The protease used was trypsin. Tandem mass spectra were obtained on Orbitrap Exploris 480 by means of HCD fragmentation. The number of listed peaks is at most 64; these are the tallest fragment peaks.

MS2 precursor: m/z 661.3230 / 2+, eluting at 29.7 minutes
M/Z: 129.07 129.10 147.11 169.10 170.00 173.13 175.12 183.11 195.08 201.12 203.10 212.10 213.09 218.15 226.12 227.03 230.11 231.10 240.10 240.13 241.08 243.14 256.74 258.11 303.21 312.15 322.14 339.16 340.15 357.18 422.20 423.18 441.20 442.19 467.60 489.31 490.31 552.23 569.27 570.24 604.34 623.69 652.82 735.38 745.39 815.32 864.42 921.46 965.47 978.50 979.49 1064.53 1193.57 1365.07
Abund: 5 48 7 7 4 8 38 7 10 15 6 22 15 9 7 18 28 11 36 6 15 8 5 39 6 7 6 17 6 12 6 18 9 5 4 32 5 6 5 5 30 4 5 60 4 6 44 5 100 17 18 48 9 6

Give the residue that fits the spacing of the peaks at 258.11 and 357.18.
The spacing comes out at 99.07. That corresponds to valine (V), residue mass 99.07.

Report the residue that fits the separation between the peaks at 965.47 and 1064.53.
The step is 99.06; valine (V) has residue mass 99.07 and matches it.

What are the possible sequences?
QEVTEMDSVKR (0.99)

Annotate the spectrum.
y1	175.12
y2	303.21
y4	489.31
y5	604.34
y6	735.38
y7	864.42
y8	965.47
y9	1064.53
b2	258.11
b3	357.18
b2-H2O	240.10
b2-NH3	241.08
b3-H2O	339.16
b3-NH3	340.15
b4-NH3	441.20
b5-NH3	570.24
b7-H2O	815.32
a2	230.11
int VT-CO	173.13
int VT-H2O	183.11
int VT	201.12
int TE-CO	203.10
int TE-H2O	213.09
int TE	231.10

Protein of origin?
Epiplakin (EPPK1, P58107), residues 2744 to 2754.

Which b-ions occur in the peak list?
b2 and b3.